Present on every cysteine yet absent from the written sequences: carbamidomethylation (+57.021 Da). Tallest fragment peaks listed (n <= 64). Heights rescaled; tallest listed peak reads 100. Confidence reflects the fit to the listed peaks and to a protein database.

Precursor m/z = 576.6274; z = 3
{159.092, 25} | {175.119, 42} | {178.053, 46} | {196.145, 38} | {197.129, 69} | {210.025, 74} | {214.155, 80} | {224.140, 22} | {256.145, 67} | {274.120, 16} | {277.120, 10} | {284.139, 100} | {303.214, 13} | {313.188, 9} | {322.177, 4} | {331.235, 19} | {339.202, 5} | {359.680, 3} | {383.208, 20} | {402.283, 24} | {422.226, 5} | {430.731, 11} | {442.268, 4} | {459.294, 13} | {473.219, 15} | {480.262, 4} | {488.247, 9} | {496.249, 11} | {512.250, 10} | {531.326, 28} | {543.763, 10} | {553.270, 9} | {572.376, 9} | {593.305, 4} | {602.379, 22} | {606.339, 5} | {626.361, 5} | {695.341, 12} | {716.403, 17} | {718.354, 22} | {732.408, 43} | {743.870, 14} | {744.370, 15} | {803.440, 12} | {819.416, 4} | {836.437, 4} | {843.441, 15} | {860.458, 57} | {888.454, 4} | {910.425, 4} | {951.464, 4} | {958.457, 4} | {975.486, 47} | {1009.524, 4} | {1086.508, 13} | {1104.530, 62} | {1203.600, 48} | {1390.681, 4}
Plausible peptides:
* QLPWVEDGSNAEVKR (prob. 99%)
Monoisotopic mass: 1726.8638 Da
Bonds covered: 12 of 14
Precursor neutral mass: 1726.860 Da
Interpreted peaks:
imm W 159.092
y(1) 175.119
a(2) 214.155
b(2)-H2O 224.140
int. PW-CO 256.145
int. PW 284.139
y(2) 303.214
b(3)-NH3 322.177
b(3) 339.202
int. PWV 383.208
y(3) 402.283
y(8)-NH3++ 422.226
y(8)++ 430.731
y(9)++ 488.247
y(13)+++ 496.249
int. PWVE 512.250
y(4) 531.326
y(10)-H2O++ 543.763
b(5)-H2O 606.339
y(12)++ 695.341
y(6) 716.403
y(13)++ 743.870
y(13)++ isotope 744.370
y(7) 803.440
y(8)-NH3 843.441
y(8) 860.458
y(9)-NH3 958.457
y(9) 975.486
y(10)-H2O 1086.508
y(10) 1104.530
y(11) 1203.600

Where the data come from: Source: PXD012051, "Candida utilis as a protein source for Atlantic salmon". The biological source of the sample is Salmo salar. Sample details: material: blood plasma. Proteins were digested with trypsin. Measurements were performed with Q Exactive as the instrument.